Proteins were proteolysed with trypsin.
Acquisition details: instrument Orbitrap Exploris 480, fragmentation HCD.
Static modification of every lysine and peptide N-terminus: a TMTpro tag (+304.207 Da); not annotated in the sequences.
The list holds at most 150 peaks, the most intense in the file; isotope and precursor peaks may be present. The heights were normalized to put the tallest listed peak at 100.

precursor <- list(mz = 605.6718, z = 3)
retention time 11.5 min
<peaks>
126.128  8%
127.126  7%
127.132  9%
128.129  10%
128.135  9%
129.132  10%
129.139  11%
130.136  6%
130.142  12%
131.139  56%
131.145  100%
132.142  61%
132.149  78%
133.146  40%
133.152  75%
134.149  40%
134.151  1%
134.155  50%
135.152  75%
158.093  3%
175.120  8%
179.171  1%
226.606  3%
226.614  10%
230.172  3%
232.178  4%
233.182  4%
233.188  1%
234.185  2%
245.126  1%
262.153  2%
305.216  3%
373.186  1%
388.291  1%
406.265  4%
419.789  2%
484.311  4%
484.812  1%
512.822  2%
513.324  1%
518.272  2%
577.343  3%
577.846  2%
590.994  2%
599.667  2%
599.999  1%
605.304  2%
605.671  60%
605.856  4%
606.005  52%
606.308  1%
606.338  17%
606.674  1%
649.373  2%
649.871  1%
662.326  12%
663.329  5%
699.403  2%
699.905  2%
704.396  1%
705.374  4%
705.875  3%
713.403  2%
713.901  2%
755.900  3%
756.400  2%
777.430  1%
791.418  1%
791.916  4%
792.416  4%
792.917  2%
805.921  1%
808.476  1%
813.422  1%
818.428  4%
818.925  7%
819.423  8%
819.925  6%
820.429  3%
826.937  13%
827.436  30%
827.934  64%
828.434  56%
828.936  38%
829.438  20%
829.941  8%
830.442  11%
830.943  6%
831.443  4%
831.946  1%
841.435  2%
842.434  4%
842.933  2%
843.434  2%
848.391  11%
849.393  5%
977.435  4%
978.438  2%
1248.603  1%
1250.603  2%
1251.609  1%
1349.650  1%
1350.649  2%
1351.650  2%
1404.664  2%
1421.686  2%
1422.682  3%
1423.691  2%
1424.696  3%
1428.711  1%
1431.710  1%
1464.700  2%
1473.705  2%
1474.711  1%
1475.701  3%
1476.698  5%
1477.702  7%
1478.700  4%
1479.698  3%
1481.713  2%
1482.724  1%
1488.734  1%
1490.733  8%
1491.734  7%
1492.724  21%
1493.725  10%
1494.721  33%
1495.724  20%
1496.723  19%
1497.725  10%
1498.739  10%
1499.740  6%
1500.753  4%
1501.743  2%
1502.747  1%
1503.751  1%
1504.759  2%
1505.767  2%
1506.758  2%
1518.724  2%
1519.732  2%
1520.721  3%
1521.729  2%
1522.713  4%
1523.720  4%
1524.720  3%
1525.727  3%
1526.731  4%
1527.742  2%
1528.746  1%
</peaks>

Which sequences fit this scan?
TKEGEGSQQSR
Reliability: 0.99
Alternatives: none in contention

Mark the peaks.
126.128	reporter
127.126	reporter
127.132	reporter
128.129	reporter
128.135	reporter
129.132	reporter
129.139	reporter
130.136	reporter
130.142	reporter
131.139	reporter
131.145	reporter
132.142	reporter
132.149	reporter
133.146	reporter
133.152	reporter
134.149	reporter
134.151	reporter
134.155	reporter
135.152	reporter
158.093	y1-NH3+
175.120	y1+
245.126	y2-NH3+
262.153	y2+
305.216	whole tag
373.186	y3-NH3+
406.265	b1+
419.789	b2++
484.311	b3++
484.812	b3++ isotope
512.822	b4++
513.324	b4++ isotope
518.272	y4+
577.343	b5++
577.846	b5++ isotope
599.667	parent-H2O+++
599.999	parent-H2O+++ isotope
605.671	parent+++
606.005	parent+++ isotope
606.338	parent+++ 2nd isotope
606.674	parent+++ 3rd isotope
649.373	b7++
649.871	b7++ isotope
662.326	y6+
663.329	y6+ isotope
704.396	b8-H2O++
705.374	y10++
705.875	y10++ isotope
713.403	b8++
713.901	b8++ isotope
777.430	b9++
848.391	y8+
849.393	y8+ isotope
977.435	y9+
978.438	y9+ isotope

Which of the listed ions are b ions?
b1, b2, b3, b4, b5, b7, b8 and b9.

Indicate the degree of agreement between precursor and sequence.
The calculated m/z comes out at 605.6666, for an error of +8.6 ppm.

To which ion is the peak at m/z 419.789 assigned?
The peak at m/z 419.789 belongs to b2++, i.e. the first 2 residues (TK), charge 2+.

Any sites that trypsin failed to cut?
1 skipped, after K2.